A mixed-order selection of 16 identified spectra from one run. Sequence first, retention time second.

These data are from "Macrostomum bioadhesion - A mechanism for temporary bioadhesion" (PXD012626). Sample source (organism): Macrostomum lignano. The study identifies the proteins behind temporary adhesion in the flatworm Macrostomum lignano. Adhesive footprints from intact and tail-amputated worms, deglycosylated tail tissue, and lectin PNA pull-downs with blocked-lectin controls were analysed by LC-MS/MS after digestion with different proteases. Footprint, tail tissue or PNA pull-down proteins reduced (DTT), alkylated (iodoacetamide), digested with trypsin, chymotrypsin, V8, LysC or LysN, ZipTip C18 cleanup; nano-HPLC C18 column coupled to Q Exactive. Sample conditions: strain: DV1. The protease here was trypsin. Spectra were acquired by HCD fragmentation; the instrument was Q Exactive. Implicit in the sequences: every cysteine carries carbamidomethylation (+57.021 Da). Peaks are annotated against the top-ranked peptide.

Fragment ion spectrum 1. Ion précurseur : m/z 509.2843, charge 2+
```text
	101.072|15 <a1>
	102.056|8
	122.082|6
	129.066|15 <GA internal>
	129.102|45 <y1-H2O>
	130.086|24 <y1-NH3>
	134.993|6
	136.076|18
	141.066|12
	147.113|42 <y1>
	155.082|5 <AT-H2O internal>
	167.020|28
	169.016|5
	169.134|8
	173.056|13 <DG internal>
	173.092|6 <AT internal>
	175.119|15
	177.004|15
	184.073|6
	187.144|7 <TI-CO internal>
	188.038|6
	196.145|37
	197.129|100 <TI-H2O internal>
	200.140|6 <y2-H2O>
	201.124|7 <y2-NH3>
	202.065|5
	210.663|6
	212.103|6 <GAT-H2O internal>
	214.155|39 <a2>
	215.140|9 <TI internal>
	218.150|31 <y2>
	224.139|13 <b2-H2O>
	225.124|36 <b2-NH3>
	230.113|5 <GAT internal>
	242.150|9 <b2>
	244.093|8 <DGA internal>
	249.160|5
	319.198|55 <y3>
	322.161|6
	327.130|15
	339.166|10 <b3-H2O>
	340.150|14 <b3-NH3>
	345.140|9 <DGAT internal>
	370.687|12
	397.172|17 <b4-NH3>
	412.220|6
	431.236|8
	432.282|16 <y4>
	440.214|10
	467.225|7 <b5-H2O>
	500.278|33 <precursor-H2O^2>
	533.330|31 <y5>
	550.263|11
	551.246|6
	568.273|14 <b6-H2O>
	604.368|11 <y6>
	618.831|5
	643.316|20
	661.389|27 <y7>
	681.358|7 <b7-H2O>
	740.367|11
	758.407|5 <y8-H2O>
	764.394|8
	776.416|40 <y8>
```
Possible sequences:
* QLDGATITAK (confidence 99%)
Elution time: 25.6 minutes

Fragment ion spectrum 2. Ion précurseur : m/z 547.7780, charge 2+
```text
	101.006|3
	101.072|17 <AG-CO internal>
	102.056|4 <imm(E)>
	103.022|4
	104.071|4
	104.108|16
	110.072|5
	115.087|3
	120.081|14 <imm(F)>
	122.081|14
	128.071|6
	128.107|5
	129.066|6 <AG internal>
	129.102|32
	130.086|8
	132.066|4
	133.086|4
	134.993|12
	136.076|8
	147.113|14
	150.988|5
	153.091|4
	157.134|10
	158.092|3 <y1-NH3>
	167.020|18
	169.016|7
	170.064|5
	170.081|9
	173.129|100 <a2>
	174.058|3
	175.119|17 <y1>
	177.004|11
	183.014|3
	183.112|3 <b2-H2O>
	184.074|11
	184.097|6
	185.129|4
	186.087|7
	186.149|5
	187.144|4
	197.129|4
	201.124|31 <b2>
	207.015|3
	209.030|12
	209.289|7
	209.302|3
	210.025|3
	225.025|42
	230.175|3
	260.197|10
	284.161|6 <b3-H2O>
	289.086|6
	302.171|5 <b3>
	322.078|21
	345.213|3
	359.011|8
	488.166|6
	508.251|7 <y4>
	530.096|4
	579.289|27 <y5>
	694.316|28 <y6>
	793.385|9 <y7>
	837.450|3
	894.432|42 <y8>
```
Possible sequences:
* TVTVDAGFER (confidence 99%)
Elution time: 31.6 minutes

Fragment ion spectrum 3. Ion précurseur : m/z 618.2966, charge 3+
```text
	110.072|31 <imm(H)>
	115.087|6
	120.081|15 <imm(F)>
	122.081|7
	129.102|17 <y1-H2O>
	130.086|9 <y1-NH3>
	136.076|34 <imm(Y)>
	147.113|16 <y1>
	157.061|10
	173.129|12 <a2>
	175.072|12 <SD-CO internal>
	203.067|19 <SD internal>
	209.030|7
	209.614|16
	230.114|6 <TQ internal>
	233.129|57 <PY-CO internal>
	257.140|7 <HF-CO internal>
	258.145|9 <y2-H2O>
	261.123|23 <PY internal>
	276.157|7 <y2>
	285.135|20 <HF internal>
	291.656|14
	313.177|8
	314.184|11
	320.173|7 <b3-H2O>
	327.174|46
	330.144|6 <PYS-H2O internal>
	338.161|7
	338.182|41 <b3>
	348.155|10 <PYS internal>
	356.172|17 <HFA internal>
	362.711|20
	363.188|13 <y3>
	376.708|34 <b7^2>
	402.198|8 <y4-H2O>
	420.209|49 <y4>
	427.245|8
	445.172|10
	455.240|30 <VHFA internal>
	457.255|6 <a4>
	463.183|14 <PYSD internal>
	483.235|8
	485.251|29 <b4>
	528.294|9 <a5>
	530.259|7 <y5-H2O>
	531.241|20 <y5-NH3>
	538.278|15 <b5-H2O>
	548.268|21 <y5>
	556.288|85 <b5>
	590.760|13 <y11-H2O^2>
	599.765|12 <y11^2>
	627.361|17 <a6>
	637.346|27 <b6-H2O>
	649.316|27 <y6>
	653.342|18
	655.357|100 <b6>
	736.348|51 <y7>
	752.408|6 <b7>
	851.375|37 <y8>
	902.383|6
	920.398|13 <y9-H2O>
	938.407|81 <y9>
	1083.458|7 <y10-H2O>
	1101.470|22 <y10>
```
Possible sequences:
* TVHFAVPYSDSTQGSEK (confidence 99%)
Elution time: 34.8 minutes

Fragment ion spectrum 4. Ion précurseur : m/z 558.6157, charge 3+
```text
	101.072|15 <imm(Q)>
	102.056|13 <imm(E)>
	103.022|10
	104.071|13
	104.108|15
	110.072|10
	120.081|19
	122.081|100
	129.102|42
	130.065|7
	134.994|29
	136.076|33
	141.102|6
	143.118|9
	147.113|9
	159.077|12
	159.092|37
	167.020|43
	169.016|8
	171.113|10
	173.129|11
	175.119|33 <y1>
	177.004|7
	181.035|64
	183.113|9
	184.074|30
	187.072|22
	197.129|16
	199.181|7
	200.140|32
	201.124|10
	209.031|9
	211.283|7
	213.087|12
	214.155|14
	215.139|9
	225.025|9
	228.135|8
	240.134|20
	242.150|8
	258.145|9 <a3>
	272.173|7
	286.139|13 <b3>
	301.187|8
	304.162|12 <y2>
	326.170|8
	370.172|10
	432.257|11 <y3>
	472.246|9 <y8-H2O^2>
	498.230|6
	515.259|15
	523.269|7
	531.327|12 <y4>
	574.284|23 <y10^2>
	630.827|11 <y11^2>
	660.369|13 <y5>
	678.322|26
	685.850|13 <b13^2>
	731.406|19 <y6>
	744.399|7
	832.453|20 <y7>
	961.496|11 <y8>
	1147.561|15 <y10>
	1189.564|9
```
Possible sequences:
* DGIQIGEETAEVKER (confidence 99%)
Elution time: 32.5 minutes

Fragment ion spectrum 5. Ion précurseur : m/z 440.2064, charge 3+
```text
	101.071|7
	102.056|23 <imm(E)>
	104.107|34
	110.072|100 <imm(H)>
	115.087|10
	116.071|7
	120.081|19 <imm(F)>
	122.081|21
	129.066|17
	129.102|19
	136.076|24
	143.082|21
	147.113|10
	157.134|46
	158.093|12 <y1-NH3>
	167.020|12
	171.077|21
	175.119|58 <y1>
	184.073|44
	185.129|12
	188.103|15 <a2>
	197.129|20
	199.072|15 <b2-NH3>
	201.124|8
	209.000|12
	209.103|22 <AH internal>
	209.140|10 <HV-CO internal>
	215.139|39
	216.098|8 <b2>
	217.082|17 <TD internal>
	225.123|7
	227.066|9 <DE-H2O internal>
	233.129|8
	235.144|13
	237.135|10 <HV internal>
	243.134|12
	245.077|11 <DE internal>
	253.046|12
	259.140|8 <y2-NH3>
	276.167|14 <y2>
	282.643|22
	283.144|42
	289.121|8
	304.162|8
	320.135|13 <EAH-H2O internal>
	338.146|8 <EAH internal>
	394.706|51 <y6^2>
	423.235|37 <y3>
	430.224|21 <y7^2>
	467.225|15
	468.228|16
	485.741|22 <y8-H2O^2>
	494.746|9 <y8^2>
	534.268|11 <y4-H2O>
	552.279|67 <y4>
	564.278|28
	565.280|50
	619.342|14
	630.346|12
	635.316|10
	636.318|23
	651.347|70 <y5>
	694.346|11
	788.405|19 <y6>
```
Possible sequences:
* NTDEAHVEFTR (confidence 99%)
Elution time: 25.4 minutes

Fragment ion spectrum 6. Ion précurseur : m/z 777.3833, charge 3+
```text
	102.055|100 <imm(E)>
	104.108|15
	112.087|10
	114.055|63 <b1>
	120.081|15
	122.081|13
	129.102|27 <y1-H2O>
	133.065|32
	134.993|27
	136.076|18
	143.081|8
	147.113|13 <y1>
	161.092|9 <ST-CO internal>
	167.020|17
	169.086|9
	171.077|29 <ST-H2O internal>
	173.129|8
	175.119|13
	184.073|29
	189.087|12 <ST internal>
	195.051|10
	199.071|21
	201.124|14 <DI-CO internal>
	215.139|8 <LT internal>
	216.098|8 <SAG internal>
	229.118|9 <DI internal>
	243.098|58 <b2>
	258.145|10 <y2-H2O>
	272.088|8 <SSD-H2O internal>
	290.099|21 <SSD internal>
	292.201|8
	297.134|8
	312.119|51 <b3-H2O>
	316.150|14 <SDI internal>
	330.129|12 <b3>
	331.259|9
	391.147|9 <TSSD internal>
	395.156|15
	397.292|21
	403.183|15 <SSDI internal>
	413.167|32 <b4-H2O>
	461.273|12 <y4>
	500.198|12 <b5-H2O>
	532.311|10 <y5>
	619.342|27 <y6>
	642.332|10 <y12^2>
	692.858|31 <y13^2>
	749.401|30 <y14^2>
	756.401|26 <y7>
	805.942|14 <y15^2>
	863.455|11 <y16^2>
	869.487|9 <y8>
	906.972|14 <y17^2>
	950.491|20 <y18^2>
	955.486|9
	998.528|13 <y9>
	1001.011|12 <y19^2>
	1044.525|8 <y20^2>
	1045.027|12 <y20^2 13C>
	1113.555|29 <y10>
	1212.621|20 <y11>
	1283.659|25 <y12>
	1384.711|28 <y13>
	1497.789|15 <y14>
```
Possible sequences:
* (ac)-AESTSSDILTAVDELHSAGKEK (confidence 99%)
Elution time: 51.1 minutes

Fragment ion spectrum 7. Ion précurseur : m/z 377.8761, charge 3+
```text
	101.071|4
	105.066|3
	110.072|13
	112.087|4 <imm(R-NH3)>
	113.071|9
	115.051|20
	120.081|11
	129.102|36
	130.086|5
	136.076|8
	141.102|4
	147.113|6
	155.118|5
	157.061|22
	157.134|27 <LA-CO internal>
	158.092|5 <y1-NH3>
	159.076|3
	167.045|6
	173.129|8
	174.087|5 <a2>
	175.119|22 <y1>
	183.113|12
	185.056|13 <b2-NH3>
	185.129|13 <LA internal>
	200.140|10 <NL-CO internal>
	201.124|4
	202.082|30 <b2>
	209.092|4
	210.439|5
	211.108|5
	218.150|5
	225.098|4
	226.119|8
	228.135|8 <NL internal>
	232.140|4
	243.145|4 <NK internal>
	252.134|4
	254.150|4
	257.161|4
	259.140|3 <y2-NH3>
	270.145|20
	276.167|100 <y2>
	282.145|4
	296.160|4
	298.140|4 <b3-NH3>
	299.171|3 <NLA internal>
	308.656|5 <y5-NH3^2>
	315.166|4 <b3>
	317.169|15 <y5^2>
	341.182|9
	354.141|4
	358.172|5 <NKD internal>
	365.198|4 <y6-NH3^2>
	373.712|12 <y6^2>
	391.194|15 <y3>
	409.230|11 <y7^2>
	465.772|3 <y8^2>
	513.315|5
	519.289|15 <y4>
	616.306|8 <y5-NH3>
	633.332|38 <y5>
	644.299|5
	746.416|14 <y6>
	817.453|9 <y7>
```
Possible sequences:
* SNLAINKDTR (confidence 99%)
Elution time: 20.3 minutes

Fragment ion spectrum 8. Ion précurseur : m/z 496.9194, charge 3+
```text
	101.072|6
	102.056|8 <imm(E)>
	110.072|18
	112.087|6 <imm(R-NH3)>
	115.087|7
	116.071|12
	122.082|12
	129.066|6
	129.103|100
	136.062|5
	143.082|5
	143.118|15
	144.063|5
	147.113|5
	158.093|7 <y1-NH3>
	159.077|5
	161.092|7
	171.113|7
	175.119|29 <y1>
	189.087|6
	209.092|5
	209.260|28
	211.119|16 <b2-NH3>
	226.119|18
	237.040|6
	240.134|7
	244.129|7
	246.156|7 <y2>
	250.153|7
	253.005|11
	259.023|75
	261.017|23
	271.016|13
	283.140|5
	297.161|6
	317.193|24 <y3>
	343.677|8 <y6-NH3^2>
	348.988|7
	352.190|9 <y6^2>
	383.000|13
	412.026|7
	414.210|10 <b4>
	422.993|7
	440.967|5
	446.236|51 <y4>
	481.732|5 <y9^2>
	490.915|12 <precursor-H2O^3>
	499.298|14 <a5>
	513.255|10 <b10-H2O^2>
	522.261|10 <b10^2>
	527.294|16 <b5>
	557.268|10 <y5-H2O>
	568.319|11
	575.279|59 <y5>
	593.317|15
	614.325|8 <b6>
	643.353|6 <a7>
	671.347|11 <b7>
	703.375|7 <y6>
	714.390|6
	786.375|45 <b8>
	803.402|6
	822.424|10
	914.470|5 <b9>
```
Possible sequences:
* AREGISGDKEEAAR (confidence 99%)
Elution time: 15.1 minutes

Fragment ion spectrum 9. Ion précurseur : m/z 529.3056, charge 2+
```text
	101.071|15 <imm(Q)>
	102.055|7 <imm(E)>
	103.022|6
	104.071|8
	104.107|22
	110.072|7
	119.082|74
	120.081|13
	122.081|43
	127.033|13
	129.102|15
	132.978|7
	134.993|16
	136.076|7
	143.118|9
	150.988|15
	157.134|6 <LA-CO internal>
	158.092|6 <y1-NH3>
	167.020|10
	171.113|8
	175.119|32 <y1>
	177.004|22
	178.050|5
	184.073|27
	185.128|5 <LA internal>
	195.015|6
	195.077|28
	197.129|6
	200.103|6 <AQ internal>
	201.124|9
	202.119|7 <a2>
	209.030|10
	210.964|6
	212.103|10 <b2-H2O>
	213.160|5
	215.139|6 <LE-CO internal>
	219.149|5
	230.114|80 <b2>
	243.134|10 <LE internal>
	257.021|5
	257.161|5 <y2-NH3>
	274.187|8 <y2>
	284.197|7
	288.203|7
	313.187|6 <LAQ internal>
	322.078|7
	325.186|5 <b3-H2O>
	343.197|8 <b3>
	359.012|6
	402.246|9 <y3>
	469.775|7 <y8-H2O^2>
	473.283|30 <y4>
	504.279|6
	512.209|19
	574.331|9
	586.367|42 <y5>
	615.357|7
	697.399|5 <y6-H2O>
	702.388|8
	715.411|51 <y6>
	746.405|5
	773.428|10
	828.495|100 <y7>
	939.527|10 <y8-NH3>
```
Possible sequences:
* TQLELAQVR (confidence 99%)
Probable co-eluting peptide: GLLAQSGAIAR [z=2] - b2 = 171.113 | b3 = 284.197 | y6 = 574.331 | y7 = 702.388 | y8 = 773.428
Elution time: 33.6 minutes

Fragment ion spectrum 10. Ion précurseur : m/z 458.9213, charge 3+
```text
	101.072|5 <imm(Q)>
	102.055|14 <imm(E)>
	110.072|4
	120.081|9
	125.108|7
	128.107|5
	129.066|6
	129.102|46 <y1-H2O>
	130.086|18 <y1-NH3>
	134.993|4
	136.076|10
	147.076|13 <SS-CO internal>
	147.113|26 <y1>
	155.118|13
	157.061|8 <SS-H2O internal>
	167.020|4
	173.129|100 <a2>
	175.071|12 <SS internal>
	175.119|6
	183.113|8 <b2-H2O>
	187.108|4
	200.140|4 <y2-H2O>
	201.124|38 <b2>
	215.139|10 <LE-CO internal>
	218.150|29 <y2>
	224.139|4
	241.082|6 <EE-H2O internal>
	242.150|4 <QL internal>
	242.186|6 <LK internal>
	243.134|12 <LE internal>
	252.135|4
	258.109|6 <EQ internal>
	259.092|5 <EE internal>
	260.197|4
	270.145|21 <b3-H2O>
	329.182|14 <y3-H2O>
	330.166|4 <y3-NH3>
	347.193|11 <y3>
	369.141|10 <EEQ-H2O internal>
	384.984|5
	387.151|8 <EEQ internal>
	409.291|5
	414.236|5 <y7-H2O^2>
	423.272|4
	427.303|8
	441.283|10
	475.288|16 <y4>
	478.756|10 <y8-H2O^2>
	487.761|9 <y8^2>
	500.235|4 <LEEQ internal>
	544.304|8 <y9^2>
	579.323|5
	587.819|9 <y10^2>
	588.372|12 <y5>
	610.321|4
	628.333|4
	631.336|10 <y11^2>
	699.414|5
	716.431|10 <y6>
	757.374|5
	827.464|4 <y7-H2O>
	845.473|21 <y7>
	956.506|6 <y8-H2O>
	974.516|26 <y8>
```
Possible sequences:
* LSSLEEQLKEAK (confidence 99%)
Elution time: 32.7 minutes

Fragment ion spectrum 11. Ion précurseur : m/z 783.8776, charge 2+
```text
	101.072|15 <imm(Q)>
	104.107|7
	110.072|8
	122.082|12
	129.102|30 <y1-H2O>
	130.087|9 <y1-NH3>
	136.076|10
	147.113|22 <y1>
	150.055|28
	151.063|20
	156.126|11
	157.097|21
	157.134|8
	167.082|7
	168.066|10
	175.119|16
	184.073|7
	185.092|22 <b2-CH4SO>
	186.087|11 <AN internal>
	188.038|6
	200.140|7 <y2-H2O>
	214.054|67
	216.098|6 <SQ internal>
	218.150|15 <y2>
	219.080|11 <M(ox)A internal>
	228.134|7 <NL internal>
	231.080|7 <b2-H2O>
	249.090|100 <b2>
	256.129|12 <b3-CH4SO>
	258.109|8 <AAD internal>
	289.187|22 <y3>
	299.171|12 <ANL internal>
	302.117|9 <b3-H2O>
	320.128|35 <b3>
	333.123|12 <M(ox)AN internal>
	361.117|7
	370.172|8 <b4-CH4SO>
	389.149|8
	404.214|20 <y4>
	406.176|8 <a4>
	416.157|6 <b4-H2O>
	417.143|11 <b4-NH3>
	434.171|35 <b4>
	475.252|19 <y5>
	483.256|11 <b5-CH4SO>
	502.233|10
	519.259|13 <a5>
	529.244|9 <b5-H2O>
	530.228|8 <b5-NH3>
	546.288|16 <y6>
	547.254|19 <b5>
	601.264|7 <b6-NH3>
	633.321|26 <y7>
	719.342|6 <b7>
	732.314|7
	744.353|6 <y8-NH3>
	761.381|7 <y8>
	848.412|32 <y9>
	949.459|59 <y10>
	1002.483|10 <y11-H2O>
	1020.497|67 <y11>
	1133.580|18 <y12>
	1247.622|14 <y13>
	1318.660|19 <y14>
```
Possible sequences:
* TM(ox)ANLATSQSAADAAK (confidence 99%)
Elution time: 23.4 minutes

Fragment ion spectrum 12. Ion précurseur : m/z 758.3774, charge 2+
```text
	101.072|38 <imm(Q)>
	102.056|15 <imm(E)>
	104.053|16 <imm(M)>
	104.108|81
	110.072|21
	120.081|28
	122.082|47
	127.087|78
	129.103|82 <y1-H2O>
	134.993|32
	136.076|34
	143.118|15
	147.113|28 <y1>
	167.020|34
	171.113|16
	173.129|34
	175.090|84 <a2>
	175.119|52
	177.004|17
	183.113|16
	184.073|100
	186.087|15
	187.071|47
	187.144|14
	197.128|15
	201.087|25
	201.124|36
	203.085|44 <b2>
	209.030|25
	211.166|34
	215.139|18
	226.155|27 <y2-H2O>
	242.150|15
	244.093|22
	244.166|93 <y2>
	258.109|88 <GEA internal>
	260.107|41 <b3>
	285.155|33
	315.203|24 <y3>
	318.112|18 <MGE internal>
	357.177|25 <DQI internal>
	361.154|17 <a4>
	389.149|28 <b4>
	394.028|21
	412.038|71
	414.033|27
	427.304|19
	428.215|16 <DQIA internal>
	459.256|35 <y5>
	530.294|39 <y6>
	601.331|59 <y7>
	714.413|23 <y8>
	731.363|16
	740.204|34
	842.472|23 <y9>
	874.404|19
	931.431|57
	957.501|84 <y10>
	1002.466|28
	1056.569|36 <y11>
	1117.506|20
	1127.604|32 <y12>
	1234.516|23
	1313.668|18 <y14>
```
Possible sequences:
* AMGEAVDQIAAGSAPK (confidence 99%)
Elution time: 34.9 minutes

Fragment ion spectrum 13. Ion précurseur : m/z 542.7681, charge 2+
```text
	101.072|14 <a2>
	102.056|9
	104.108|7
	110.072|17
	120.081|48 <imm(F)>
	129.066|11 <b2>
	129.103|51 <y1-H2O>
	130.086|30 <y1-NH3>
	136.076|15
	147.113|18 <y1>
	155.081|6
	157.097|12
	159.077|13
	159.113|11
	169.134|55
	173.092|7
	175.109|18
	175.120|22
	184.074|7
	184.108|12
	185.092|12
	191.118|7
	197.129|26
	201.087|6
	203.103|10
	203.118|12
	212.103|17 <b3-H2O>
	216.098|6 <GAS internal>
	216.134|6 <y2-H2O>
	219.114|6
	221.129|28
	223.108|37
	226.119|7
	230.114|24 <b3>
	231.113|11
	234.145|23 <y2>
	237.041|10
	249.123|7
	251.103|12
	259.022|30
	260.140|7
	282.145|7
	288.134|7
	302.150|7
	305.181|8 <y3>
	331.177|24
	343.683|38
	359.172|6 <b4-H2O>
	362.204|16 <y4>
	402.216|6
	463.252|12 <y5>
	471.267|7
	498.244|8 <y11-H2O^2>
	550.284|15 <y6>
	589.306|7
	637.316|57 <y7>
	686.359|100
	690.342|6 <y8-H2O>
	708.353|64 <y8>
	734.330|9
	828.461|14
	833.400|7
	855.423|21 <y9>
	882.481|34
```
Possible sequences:
* AGTFASSTGASK (confidence 99%)
Elution time: 19.3 minutes

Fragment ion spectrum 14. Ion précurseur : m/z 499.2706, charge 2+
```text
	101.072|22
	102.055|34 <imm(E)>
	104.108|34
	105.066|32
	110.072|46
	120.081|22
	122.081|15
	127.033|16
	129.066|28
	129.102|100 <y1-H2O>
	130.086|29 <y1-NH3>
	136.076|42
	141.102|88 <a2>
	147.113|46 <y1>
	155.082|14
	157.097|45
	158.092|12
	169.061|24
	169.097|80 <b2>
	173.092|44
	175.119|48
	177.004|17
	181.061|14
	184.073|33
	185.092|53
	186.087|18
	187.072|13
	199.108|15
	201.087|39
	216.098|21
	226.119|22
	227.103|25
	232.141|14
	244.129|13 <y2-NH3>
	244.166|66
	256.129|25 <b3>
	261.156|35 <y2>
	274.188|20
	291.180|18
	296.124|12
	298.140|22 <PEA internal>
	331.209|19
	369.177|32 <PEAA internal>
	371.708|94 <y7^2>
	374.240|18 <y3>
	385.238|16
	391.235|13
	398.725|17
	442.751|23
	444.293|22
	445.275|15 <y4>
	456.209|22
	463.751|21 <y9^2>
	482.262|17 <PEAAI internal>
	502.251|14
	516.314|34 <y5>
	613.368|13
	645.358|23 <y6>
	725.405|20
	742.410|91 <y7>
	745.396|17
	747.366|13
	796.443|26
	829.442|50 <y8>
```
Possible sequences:
* APSPEAAINK (confidence 99%)
Elution time: 23.3 minutes

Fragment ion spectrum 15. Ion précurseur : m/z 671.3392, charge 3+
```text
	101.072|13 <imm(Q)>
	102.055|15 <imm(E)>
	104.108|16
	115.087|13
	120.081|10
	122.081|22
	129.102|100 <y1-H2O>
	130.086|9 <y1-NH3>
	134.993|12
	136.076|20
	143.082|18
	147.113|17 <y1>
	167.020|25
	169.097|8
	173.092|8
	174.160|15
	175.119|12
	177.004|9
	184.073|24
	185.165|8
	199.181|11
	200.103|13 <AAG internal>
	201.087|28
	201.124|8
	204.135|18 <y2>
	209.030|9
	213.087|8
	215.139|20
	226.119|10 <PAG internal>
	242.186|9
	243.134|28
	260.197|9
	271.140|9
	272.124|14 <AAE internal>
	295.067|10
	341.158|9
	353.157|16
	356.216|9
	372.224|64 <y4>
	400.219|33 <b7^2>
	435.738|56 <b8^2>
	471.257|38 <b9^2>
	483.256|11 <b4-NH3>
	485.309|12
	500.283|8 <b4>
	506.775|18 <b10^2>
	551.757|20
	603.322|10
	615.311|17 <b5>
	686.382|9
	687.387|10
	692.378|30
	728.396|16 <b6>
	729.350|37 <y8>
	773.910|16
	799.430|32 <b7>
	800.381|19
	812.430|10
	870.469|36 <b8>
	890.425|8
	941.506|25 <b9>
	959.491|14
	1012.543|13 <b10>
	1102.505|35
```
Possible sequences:
* RIETDLAAAAEAAGGDQPAGK (confidence 99%)
Elution time: 37.5 minutes

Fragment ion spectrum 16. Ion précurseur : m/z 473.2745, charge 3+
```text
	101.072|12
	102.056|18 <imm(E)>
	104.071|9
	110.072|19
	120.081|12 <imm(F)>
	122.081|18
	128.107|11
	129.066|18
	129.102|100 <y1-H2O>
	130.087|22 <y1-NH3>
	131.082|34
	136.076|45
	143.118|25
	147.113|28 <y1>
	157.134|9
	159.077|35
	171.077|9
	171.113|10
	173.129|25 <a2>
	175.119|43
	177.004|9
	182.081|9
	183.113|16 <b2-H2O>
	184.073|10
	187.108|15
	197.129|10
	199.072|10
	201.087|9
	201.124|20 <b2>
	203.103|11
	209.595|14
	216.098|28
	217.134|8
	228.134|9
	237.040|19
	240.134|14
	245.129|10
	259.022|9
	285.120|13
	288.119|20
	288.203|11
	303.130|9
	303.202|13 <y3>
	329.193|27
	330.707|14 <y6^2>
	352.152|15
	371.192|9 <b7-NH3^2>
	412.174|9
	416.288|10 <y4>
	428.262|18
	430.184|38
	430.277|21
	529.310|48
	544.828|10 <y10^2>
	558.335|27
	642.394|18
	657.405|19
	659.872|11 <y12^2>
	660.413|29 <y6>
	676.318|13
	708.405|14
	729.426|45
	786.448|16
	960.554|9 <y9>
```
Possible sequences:
* VTEKDGKPFIGVK (confidence 99%)
Elution time: 24.8 minutes